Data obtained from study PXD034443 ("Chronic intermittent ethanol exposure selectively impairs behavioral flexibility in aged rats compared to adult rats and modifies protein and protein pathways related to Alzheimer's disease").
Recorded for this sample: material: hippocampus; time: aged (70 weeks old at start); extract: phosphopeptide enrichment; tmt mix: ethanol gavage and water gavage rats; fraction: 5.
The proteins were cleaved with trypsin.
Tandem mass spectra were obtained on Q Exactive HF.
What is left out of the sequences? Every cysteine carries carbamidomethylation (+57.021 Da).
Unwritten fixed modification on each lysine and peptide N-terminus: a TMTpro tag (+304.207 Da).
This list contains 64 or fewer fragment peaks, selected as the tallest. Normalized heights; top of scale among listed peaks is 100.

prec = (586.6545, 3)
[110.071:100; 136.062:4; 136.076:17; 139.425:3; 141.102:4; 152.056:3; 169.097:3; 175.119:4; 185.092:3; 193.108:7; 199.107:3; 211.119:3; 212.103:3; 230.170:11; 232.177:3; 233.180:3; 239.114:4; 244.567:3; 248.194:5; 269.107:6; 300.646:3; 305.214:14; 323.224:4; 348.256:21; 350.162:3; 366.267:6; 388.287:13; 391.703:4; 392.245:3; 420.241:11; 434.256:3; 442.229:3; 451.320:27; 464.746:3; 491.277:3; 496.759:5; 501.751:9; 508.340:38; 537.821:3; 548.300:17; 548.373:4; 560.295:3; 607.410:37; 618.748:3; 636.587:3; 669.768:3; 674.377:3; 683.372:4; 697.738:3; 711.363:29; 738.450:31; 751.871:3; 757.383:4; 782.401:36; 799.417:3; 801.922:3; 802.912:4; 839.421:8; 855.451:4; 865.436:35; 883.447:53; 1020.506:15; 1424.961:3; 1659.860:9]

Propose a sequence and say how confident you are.
DAGYATHMVGK
Probability: 99%

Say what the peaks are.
{"110.071": "imm(H)", "136.076": "imm(Y)", "211.119": "internal TH-CO", "239.114": "internal TH", "269.107": "internal HM", "305.214": "cleaved tag", "392.245": "a1+", "420.241": "b1+", "451.320": "y1+", "491.277": "b2+", "501.751": "b7-H2O++", "508.340": "y2+", "548.300": "b3+", "607.410": "y3+", "683.372": "a4+", "711.363": "b4+", "738.450": "y4+", "782.401": "b5+", "855.451": "a6+", "865.436": "b6-H2O+", "883.447": "b6+", "1020.506": "b7+"}